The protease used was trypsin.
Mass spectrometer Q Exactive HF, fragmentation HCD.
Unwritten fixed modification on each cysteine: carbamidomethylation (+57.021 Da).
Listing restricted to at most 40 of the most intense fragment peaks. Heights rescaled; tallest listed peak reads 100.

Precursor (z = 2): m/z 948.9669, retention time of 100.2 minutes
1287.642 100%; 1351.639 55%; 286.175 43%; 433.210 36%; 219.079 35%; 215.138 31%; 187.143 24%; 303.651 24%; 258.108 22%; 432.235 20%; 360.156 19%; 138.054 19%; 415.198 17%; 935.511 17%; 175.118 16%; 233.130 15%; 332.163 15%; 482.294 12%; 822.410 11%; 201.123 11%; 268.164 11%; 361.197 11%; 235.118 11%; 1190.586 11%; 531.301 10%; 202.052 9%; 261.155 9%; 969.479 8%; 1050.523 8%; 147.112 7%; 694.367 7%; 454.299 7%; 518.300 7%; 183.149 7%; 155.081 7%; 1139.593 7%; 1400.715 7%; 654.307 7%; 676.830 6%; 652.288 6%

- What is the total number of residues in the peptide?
  16 amino acid residues.

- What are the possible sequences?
  1) TLAM[+15.9949]LPGM[+15.9949]DLQYVAWR, 0.99

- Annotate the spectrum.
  [(1287.64, "y11-CH4SO+"), (1351.64, "y11+"), (286.18, "b3+"), (433.21, "b4+"), (219.08, "int. AM[+15.9949]"), (215.14, "b2+"), (187.14, "a2+"), (432.24, "y3+"), (415.20, "b4-H2O+"), (935.51, "y7+"), (175.12, "y1+"), (332.16, "int. LAM[+15.9949]"), (482.29, "b5-CH4SO+"), (268.16, "b3-H2O+"), (361.20, "y2+"), (1190.59, "y10-CH4SO+"), (531.30, "y4+"), (1050.52, "y8+"), (694.37, "y5+"), (155.08, "int. PG")]

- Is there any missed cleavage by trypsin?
  No missed sites.

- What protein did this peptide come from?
  Protein O-linked-mannose beta-1,4-N-acetylglucosaminyltransferase 2 (POMGNT2, Q8NAT1, Homo sapiens), residues 379 to 394.